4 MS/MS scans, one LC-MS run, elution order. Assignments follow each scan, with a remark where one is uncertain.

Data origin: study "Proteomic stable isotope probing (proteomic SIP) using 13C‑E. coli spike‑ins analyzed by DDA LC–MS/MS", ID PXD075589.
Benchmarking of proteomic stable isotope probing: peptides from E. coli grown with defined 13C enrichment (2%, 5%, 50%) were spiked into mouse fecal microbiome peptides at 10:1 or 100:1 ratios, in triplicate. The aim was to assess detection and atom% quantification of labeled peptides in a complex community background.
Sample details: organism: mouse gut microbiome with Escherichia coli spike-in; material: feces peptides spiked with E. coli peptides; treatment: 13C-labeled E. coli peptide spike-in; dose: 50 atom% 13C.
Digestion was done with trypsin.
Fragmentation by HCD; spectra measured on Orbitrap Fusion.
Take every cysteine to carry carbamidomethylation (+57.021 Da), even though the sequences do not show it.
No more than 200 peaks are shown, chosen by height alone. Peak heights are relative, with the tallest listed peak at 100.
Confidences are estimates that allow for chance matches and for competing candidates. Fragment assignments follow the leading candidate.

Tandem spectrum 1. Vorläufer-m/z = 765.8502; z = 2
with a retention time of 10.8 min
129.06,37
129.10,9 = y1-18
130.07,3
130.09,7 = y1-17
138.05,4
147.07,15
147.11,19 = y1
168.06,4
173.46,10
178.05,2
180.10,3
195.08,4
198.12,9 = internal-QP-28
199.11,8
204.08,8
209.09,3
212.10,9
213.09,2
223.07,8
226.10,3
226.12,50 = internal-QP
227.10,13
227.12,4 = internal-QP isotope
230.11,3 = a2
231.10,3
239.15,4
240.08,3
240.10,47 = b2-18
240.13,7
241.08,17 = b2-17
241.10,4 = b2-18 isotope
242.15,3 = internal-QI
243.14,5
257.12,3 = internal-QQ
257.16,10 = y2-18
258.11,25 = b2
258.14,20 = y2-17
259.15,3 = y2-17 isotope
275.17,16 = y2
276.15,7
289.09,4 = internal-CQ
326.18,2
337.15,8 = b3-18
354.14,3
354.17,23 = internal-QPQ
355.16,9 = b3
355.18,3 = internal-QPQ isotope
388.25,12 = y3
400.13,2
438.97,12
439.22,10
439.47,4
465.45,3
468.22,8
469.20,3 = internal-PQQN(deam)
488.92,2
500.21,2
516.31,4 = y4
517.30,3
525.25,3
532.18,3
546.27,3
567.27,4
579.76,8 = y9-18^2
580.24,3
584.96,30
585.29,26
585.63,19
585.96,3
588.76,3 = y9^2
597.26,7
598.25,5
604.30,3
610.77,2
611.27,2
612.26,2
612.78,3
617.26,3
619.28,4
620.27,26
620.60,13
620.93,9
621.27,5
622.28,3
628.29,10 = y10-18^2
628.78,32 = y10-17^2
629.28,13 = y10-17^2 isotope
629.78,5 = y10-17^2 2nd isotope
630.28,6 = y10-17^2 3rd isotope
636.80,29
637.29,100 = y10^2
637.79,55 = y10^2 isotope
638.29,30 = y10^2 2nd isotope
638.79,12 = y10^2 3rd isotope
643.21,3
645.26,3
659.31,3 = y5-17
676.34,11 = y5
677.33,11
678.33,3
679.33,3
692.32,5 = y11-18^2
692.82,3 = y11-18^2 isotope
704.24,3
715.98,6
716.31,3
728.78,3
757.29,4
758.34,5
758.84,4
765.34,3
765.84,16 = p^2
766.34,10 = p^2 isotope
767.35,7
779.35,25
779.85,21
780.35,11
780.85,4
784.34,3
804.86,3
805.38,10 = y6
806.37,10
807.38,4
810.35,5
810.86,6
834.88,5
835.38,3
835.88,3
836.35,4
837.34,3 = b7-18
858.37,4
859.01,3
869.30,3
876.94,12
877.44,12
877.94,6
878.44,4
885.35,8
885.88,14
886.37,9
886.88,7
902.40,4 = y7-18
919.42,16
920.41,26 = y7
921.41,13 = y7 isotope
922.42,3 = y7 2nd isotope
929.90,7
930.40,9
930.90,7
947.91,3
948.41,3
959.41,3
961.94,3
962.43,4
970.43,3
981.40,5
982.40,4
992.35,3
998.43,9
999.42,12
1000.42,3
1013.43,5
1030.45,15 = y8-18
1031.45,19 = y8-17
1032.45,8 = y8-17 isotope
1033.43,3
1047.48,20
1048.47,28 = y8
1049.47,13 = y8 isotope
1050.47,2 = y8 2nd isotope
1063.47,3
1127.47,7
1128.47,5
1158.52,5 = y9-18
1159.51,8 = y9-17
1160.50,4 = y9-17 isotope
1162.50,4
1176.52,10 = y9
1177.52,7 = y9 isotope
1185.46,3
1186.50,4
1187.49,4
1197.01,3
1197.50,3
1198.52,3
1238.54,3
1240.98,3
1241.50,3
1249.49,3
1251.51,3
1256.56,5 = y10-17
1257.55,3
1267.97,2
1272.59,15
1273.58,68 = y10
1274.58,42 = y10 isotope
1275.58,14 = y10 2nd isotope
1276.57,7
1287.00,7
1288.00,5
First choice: EQPQQN(deam)ECQIQK (0.45); EQPQQ(deam)NECQIQK (0.40); EQPQ(deam)QNECQIQK (0.15)

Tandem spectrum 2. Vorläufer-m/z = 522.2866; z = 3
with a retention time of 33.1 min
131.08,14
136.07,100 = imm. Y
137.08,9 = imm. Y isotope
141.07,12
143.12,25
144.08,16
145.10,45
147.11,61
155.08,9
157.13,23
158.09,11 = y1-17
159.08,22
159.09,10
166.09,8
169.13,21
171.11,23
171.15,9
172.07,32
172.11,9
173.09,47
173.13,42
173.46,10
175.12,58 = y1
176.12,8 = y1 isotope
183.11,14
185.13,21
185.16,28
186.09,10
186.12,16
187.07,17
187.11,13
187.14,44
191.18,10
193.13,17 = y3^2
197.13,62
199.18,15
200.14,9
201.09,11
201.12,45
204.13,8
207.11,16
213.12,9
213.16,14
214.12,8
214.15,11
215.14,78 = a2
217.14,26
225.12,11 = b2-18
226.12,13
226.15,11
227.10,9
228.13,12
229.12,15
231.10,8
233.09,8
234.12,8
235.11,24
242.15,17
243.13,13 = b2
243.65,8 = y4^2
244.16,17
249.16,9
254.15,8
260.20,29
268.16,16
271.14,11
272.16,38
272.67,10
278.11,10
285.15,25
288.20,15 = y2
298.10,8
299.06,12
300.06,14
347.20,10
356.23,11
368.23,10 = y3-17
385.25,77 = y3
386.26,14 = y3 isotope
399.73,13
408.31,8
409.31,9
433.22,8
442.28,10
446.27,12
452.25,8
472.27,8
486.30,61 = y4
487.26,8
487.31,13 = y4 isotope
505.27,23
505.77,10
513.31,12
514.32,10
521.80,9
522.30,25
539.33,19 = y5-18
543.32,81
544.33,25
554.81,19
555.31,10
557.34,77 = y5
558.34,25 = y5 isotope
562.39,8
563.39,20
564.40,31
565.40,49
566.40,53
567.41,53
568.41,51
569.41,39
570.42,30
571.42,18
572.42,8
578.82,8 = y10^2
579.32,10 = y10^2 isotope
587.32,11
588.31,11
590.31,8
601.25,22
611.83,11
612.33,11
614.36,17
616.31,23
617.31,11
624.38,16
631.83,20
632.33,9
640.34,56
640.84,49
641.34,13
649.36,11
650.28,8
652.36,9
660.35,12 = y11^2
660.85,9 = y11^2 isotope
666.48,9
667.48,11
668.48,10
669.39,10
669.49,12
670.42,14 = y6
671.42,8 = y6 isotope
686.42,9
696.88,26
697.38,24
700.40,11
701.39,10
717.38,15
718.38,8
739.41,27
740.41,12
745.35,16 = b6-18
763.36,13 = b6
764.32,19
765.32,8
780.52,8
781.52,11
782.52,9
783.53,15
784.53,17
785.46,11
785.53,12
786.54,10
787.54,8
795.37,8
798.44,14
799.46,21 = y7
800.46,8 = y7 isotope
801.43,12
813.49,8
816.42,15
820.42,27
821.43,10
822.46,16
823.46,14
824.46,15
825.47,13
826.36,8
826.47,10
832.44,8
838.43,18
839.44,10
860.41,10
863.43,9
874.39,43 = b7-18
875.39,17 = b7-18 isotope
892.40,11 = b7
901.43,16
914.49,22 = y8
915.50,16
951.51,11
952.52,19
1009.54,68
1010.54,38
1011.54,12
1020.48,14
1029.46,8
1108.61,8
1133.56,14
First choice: EIYNKDELATPLR picked at isotope +3 (0.90)

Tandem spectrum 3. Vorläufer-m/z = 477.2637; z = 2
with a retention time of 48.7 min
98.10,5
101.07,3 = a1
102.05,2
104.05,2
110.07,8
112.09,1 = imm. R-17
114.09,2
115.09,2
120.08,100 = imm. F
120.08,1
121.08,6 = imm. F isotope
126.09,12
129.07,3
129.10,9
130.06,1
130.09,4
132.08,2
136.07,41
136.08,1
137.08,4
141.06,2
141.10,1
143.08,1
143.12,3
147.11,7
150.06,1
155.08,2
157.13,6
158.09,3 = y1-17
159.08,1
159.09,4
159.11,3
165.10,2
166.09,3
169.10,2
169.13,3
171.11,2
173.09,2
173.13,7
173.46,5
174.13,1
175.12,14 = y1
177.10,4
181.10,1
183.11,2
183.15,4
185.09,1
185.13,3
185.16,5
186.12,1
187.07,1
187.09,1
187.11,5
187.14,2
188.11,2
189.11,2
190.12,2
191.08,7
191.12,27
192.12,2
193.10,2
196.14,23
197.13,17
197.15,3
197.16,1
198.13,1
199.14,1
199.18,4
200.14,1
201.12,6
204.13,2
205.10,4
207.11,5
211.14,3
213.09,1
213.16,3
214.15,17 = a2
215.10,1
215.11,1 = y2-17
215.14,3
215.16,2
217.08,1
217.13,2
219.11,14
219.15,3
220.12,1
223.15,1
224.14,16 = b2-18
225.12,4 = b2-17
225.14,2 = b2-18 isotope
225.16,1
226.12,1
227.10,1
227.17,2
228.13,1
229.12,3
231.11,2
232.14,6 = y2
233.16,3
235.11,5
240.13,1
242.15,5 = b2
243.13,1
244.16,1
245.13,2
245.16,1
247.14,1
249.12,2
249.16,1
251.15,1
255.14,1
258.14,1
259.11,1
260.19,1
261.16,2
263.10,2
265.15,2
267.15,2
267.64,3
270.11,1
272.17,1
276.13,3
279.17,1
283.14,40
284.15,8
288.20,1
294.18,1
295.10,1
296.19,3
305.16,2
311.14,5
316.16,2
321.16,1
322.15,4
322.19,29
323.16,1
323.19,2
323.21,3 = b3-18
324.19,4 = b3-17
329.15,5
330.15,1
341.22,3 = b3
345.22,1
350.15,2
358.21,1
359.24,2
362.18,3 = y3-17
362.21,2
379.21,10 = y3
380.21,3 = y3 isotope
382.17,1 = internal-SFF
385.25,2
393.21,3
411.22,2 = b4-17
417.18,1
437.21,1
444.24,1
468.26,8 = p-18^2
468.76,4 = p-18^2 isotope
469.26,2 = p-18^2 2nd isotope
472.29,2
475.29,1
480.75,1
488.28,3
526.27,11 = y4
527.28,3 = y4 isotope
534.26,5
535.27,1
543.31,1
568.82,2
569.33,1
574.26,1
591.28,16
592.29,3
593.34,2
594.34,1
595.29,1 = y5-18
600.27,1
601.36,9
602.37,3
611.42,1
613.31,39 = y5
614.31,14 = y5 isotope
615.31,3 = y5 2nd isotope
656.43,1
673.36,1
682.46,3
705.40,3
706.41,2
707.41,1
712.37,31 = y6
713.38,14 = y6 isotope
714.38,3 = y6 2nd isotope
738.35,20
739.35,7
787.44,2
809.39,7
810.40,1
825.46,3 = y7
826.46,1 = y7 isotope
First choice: QLVSFFGR (0.99)

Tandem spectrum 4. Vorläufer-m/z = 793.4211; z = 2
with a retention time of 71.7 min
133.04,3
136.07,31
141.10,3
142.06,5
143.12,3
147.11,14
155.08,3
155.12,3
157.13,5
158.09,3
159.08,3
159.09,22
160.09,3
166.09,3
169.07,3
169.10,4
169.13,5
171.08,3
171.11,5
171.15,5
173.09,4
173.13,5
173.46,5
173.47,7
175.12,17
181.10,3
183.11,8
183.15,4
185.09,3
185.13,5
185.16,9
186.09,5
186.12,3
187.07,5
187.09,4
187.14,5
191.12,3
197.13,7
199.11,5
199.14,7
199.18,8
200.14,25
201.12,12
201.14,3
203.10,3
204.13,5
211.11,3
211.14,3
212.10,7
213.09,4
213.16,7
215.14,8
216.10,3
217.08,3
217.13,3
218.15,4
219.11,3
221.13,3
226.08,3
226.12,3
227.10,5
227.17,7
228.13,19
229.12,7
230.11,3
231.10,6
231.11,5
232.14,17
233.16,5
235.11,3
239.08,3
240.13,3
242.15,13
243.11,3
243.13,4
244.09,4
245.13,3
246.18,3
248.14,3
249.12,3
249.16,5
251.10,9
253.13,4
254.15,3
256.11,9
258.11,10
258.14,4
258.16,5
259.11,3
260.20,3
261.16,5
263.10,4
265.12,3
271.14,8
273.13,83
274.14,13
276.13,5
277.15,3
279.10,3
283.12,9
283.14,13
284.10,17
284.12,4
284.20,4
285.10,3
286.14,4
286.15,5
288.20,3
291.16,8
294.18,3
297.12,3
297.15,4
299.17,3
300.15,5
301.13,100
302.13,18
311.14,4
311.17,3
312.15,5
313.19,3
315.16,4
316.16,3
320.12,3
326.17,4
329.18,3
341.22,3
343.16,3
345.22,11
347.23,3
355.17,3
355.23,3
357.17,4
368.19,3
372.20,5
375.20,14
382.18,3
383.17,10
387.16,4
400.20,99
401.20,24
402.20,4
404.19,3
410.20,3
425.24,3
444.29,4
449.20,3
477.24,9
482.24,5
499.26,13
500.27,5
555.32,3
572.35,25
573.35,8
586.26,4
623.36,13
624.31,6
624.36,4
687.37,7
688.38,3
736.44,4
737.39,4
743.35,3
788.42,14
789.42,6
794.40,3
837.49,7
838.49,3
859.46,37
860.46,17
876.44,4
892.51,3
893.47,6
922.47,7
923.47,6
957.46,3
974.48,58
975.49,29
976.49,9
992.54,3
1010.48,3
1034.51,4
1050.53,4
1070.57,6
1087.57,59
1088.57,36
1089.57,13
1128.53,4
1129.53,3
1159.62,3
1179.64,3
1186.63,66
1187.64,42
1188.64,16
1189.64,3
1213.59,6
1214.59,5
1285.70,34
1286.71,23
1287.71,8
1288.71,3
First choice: no reliable match